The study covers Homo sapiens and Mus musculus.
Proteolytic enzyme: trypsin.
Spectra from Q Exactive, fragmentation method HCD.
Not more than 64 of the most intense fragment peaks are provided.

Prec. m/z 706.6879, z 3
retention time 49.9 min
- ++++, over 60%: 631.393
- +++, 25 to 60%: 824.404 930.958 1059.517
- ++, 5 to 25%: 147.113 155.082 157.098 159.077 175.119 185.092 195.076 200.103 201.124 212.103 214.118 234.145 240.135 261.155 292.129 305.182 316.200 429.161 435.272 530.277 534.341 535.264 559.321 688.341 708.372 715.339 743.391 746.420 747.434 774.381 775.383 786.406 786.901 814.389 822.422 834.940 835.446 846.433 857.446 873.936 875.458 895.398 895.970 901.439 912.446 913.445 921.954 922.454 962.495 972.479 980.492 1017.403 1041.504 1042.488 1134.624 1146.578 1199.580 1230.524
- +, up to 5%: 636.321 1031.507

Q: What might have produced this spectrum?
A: GTVNVTREDSPSEDPVFLR, probability 99%

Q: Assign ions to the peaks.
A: [(175.119, "y1"), (435.272, "y3"), (534.341, "y4"), (631.393, "y5"), (316.200, "y5²⁺"), (746.420, "y6"), (875.458, "y7"), (962.495, "y8"), (530.277, "y9²⁺"), (1146.578, "y10"), (824.404, "y14²⁺"), (873.936, "y15²⁺"), (930.958, "y16²⁺"), (980.492, "y17²⁺"), (159.077, "b2"), (857.446, "b8"), (972.479, "b9"), (1059.517, "b10"), (921.954, "y16-H2O²⁺"), (240.135, "b3-H2O"), (1041.504, "b10-H2O"), (1042.488, "b10-NH3"), (1031.507, "a10"), (157.098, "internal SP-CO"), (185.092, "internal SP"), (201.124, "internal TV"), (214.118, "internal VN"), (429.161, "internal EDSP"), (922.454, "y16-H2O²⁺ iso1")]